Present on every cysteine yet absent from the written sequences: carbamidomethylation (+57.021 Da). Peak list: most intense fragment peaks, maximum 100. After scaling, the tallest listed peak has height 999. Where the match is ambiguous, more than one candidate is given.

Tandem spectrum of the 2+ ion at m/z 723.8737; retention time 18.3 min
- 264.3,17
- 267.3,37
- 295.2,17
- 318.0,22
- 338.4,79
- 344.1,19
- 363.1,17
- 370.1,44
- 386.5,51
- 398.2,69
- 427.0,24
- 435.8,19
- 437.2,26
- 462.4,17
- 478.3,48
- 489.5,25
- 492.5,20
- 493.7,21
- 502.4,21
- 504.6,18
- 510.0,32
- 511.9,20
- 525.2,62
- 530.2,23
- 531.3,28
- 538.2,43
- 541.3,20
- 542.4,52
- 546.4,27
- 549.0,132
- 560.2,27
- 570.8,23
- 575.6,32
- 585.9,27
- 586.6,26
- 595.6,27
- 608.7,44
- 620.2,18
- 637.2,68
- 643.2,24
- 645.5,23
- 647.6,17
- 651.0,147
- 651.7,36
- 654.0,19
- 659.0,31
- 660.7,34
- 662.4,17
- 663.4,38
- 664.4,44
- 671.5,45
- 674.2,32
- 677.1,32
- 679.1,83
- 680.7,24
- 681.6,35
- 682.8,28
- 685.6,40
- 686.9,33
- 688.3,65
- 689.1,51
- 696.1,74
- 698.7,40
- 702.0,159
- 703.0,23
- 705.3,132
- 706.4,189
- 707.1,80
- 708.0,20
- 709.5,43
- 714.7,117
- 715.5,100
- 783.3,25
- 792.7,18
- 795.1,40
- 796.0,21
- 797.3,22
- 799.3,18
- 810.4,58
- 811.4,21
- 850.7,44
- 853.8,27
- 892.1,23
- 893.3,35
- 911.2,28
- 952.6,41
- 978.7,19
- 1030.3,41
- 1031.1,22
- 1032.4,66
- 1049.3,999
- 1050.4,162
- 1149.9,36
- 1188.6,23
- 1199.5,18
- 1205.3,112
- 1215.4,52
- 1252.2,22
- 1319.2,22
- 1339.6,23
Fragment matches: 370.1 a4, 398.2 b4, 637.2 y5, 651.0 y12-H2O²⁺, 714.7 precursor-H2O²⁺, 810.4 b8, 811.4 b8 M+1, 1032.4 y9-NH3, 1049.3 y9, 1050.4 y9 M+1, 1205.3 y11, 1215.4 b11
Proposed peptides:
1) KLGVPGEEQYNGR - 99%
Mods: none
Molecular formula: C62H99N19O21
Calculated monoisotopic mass: 1445.7263 Da
Matched intensity: 36%
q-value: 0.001
Protein: Thioredoxin reductase (C8U37_106132, A0A2T5IMF8)
Location: 119-131
Neutral mass: 1445.733 Da
Residues the ladder does not order: K1-L2, G3-V4, P5-E8, Q9-N11, G12-R13

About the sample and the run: Organism: Trichococcus patagoniensis. Sample details: strain: DSM 18806T; material: cells; treatment: growth at 30 °C; extract: French press lysate, in-gel tryptic digest; fraction: gel slice c. Proteolysis: trypsin. Acquisition: CID on LTQ Orbitrap. Low-resolution MS/MS; allow 0.5 m/z on fragment masses.